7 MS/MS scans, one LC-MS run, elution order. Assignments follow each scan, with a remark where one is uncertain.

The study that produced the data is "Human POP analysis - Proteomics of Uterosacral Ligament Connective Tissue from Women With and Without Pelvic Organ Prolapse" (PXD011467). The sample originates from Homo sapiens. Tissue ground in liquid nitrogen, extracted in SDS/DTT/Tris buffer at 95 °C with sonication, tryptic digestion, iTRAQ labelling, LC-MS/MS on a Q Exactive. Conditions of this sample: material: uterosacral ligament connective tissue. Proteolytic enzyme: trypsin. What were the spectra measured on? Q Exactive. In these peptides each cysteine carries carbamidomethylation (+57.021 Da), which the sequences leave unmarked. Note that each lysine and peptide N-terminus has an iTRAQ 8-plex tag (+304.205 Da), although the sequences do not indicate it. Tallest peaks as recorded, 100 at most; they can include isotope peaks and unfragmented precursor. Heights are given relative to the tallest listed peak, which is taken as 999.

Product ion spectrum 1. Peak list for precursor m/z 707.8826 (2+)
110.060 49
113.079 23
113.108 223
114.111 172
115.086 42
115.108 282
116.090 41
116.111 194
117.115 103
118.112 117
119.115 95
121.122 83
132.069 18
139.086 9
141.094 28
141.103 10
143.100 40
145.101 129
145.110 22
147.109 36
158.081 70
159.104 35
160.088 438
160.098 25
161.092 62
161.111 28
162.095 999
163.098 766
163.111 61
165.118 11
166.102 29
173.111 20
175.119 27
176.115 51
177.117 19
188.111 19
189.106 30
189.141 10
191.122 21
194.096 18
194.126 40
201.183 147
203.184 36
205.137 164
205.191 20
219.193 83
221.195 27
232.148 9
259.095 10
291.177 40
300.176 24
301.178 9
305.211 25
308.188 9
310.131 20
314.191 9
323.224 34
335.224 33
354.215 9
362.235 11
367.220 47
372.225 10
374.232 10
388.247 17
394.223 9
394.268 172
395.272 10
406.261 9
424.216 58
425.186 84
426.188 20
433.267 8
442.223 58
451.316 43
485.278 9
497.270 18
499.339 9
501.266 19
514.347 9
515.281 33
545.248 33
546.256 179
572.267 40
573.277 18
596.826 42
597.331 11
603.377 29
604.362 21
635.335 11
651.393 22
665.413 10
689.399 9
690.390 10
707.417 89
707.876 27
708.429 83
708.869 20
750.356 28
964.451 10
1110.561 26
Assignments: nothing assigned
Hits: not identified
Observed mass: 1413.751 Da

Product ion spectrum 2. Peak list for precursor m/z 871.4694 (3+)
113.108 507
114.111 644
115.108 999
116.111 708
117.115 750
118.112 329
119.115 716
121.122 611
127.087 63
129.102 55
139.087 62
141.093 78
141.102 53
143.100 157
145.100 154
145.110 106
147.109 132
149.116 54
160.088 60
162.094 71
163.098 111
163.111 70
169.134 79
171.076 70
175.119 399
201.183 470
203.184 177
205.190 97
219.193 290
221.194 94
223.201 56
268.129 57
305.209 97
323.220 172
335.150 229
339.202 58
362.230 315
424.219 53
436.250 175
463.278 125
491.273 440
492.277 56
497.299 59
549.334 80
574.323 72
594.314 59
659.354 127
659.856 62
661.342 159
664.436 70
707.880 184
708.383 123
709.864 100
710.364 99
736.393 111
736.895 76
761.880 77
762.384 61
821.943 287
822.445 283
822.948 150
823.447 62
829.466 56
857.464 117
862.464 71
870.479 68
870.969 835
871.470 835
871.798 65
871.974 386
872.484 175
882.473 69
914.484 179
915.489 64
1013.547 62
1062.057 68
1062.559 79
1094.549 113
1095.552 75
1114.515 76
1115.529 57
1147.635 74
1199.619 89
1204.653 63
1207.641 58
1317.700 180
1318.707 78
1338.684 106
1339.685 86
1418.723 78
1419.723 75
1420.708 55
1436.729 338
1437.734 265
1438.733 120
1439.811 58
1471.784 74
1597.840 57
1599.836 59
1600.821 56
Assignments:
- 175.119: y1
- 664.436: y3
- 1147.635: y8
- 574.323: y8(2+)
- 1204.653: y9
- 1317.700: y10
- 659.354: y10(2+)
- 707.880: y11(2+)
- 1471.784: y12
- 736.393: y12(2+)
- 1599.836: y13
- 362.230: b1
- 491.273: b2
- 661.342: b4
- 857.464: b6
- 914.484: b7
- 1013.547: b8
- 594.314: y9-NH3(2+)
- 463.278: a2
- 829.466: a6
- 871.470: precursor(3+)
- 268.129: int P[+15.9949]GP
- 424.219: int P[+15.9949]GPVG
- 305.209: intact tag
- 113.108: reporter
- 114.111: reporter
- 115.108: reporter
- 116.111: reporter
- 117.115: reporter
- 118.112: reporter
- 119.115: reporter
- 121.122: reporter
- 492.277: b2 isotope
- 659.856: y10(2+) isotope
- 708.383: y11(2+) isotope
- 736.895: y12(2+) isotope
- 871.798: precursor(3+) isotope
- 915.489: b7 isotope
- 1318.707: y10 isotope
Hits:
1. GEP[+15.9949]GPVGVQGPP[+15.9949]GPAGEEGKR, probability 90%
Molecular formula: C98[13C]14H182N32[15N]2O37 | Monoisotopic mass: 2611.3816 Da | Intensity explained: 55% | Observed mass: 2611.386 Da

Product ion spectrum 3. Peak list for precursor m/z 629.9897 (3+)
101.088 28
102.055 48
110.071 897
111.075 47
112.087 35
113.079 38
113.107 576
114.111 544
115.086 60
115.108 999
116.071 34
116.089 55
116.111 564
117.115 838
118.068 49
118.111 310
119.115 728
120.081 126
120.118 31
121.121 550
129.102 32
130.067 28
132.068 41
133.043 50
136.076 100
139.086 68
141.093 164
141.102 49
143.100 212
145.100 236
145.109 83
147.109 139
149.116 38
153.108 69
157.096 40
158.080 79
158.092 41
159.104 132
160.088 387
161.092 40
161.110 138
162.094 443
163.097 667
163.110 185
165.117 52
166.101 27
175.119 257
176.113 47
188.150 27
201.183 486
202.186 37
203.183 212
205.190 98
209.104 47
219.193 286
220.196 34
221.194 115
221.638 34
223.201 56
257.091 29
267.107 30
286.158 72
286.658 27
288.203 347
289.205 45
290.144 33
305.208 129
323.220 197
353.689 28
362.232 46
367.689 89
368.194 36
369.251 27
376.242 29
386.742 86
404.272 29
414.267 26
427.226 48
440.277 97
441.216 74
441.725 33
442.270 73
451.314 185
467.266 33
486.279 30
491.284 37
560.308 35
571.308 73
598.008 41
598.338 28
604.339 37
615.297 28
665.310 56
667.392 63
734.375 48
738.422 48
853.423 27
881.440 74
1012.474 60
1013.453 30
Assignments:
- 451.314: y1
- 667.392: y3
- 738.422: y4
- 442.270: b1
- 221.638: b1(2+)
- 571.308: b2
- 286.158: b2(2+)
- 734.375: b3
- 367.689: b3(2+)
- 881.440: b4
- 441.216: b4(2+)
- 1012.474: b5
- 414.267: a1
- 102.055: Imm-E
- 110.071: Imm-H
- 136.076: Imm-Y
- 305.208: intact tag
- 113.107: reporter
- 114.111: reporter
- 115.108: reporter
- 116.111: reporter
- 117.115: reporter
- 118.111: reporter
- 119.115: reporter
- 120.118: reporter
- 121.121: reporter
- 111.075: Imm-H isotope
- 286.658: b2(2+) isotope
- 368.194: b3(2+) isotope
Hits:
1. HEYFMHATDK isolated at M+1, probability 70%
2. none of these, probability 30%
Observed mass: 1886.947 Da (M+1 peak)

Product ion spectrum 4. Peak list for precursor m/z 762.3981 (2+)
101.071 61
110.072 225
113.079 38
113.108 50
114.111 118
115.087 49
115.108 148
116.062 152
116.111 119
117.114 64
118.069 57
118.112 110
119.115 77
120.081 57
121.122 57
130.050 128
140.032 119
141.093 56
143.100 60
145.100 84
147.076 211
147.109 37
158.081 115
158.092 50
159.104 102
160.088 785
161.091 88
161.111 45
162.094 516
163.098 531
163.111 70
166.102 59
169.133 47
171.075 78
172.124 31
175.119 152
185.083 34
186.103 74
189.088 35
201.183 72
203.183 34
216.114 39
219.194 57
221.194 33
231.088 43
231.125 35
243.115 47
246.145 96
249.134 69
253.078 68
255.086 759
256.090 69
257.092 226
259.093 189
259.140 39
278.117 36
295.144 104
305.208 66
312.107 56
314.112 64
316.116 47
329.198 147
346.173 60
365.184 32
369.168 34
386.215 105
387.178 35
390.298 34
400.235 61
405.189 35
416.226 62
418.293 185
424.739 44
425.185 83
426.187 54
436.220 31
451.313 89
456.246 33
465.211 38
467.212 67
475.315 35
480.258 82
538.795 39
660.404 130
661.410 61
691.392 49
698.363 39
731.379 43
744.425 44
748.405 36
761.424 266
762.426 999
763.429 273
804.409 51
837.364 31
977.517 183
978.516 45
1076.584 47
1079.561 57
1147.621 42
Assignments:
- 147.076: y1
- 246.145: y2
- 418.293: b1
- 475.315: b2
- 691.392: b4
- 748.405: b5
- 977.517: b7
- 1076.584: b8
- 1147.621: b9
- 130.050: y1-NH3
- 390.298: a1
- 101.071: Imm-Q
- 113.108: reporter
- 114.111: reporter
- 115.108: reporter
- 116.111: reporter
- 117.114: reporter
- 118.112: reporter
- 119.115: reporter
- 121.122: reporter
- 978.516: b7 isotope
Hits:
1. IGTDGTQVAMVQ, probability 90%
Molecular formula: C57[13C]7H110N17[15N]O22S | Monoisotopic mass: 1522.7968 Da | Intensity explained: 17% | Observed mass: 1522.782 Da

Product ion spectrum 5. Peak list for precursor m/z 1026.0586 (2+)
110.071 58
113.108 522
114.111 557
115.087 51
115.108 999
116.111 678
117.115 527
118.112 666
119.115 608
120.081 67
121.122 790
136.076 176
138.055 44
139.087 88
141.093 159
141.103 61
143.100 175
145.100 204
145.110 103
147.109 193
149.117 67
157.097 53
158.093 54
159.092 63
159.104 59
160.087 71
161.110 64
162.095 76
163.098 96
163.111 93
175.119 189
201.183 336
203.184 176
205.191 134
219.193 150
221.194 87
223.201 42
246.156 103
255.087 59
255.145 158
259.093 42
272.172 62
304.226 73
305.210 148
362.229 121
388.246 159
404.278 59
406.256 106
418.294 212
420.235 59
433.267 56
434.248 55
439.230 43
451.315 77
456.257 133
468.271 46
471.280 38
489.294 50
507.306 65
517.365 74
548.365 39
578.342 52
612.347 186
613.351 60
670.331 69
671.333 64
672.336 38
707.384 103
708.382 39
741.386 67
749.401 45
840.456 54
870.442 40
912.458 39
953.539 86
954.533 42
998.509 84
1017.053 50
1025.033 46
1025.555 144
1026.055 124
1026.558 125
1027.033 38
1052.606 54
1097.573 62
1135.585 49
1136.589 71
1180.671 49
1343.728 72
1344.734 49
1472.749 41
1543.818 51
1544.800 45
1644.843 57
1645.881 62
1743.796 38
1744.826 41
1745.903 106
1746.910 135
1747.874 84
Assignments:
- 175.119: y1
- 272.172: y2
- 456.257: y4
- 612.347: y6
- 741.386: y7
- 840.456: y8
- 953.539: y9
- 1052.606: y10
- 1180.671: y11
- 1343.728: y12
- 1472.749: y13
- 1543.818: y14
- 1644.843: y15
- 406.256: b1
- 507.306: b2
- 578.342: b3
- 707.384: b4
- 870.442: b5
- 998.509: b6
- 1097.573: b7
- 158.093: y1-NH3
- 255.145: y2-NH3
- 439.230: y4-NH3
- 468.271: y9-H2O(2+)
- 489.294: b2-H2O
- 1017.053: precursor-NH3(2+)
- 1025.555: precursor(2+)
- 136.076: Imm-Y
- 305.210: intact tag
- 113.108: reporter
- 114.111: reporter
- 115.108: reporter
- 116.111: reporter
- 117.115: reporter
- 118.112: reporter
- 119.115: reporter
- 121.122: reporter
- 613.351: y6 isotope
- 708.382: b4 isotope
- 1026.055: precursor(2+) isotope
- 1026.558: precursor(2+) 2nd isotope
- 1344.734: y12 isotope
Hits:
1. TTAEYQVLVEGVPSPR isolated at M+1, probability 99%
Molecular formula: C84[13C]7H148N23[15N]O29 | Monoisotopic mass: 2049.1049 Da | Intensity explained: 62% | Observed mass: 2050.103 Da (M+1 peak)

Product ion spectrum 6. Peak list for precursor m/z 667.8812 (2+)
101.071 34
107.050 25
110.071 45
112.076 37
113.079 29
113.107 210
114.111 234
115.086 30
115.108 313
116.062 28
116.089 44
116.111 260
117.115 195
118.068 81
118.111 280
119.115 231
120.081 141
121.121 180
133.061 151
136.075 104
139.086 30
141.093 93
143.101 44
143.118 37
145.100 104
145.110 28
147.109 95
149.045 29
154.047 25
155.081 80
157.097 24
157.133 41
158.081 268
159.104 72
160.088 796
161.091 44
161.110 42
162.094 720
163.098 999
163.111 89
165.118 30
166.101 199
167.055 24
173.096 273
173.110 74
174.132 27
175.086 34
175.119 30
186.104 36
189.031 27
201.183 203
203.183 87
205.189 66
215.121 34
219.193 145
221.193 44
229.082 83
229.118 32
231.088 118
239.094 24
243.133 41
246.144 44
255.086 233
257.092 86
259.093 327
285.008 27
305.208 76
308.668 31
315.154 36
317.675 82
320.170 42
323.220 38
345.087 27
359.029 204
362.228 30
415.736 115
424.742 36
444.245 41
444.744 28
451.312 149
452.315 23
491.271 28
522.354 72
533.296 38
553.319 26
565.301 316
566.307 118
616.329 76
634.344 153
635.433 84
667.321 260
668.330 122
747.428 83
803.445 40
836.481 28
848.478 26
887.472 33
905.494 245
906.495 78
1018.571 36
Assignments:
- 133.061: y1
- 246.144: y2
- 362.228: b1
- 533.296: b3
- 634.344: b4
- 747.428: b5
- 848.478: b6
- 905.494: b7
- 1018.571: b8
- 229.118: y2-NH3
- 616.329: b4-H2O
- 887.472: b7-H2O
- 113.107: reporter
- 114.111: reporter
- 115.108: reporter
- 116.111: reporter
- 117.115: reporter
- 118.111: reporter
- 119.115: reporter
- 121.121: reporter
- 906.495: b7 isotope
Hits:
1. GGNTLTGLALN, probability 90%
Molecular formula: C50[13C]7H99N16[15N]O19 | Monoisotopic mass: 1333.7508 Da | Intensity explained: 26% | Observed mass: 1333.748 Da

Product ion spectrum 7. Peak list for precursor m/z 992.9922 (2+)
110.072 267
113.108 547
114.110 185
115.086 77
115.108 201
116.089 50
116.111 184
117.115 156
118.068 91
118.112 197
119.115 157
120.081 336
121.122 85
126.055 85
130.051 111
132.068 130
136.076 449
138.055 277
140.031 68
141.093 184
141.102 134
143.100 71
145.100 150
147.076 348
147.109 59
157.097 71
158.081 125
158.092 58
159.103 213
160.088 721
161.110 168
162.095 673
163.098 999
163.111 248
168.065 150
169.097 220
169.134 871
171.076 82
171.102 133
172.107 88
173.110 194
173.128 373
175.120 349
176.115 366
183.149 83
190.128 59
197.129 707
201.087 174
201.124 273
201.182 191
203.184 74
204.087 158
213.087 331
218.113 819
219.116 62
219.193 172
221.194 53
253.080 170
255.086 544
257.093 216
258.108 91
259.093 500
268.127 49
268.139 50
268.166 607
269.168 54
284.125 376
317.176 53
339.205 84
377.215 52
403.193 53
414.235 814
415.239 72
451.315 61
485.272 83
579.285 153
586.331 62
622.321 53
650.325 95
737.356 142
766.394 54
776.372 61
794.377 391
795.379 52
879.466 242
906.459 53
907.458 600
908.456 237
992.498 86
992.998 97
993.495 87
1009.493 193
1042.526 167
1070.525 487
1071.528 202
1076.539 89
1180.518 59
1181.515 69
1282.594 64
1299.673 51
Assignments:
- 147.076: y1
- 218.113: y2
- 414.235: y4
- 485.272: y5
- 579.285: b3
- 650.325: b4
- 737.356: b5
- 794.377: b6
- 907.458: b7
- 1070.525: b8
- 1282.594: b10
- 130.051: y1-NH3
- 201.087: y2-NH3
- 776.372: b6-H2O
- 879.466: a7
- 1042.526: a8
- 268.166: int APV
- 284.125: int PDA
- 339.205: int APVA
- 136.076: Imm-Y
- 113.108: reporter
- 114.110: reporter
- 115.108: reporter
- 116.111: reporter
- 117.115: reporter
- 118.112: reporter
- 119.115: reporter
- 121.122: reporter
- 219.116: y2 isotope
- 269.168: int APV isotope
- 415.239: y4 isotope
- 795.379: b6 isotope
- 908.456: b7 isotope
- 1071.528: b8 isotope
Hits:
1. GGCASGLYPDAFAPVAQ, probability 99%
Molecular formula: C81[13C]7H133N22[15N]O27S | Monoisotopic mass: 1983.9667 Da | Intensity explained: 40% | Observed mass: 1983.970 Da